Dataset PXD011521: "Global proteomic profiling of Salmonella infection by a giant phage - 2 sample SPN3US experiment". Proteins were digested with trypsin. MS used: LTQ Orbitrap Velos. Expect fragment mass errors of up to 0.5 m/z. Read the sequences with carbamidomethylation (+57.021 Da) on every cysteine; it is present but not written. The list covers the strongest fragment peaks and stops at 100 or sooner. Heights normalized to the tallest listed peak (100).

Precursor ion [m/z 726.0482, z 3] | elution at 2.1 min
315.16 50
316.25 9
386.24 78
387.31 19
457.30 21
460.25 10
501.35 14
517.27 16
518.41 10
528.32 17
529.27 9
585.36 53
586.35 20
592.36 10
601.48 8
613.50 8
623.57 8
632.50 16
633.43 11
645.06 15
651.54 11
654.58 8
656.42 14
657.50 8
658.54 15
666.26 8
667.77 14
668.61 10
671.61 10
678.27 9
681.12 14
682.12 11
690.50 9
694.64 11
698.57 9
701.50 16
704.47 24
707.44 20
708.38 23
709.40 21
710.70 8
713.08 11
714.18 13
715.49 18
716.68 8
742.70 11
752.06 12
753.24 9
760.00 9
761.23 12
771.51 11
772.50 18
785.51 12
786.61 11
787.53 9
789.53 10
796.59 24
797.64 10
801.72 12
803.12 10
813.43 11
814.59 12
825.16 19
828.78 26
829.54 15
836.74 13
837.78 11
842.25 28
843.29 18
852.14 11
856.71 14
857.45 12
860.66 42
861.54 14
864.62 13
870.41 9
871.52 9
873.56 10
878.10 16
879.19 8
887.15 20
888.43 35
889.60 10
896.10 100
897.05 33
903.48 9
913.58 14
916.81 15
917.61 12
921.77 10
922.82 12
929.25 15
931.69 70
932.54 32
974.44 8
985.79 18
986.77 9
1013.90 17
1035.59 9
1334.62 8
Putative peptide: VSTGSLIMVFEVAGEAGAAAPAK
Conf.: 0.99
Next best: none found
PTMs: none; Formula: C96H158N24O31S; Explained intensity: 40%; Backbone bonds with an ion: 13 of 22; Neutral mass: 2175.123 Da; Residues the ladder does not order: V1-I7, E11-V12, P21-K23
Assignments: 315.16 is y3, 386.24 is y4, 457.30 is y5, 528.32 is y6, 585.36 is y7, 656.42 is y8, 785.51 is y9, 645.06 is y14++, 694.64 is y15++, 760.00 is y16++, 888.43 is b9, 1035.59 is b10, 632.50 is b12++, 1334.62 is b13, 796.59 is b16++, 825.16 is b17++, 860.66 is b18++, 896.10 is b19++, 931.69 is b20++, 870.41 is b9-H2O, 387.31 is y4 isotope, 586.35 is y7 isotope, 889.60 is b9 isotope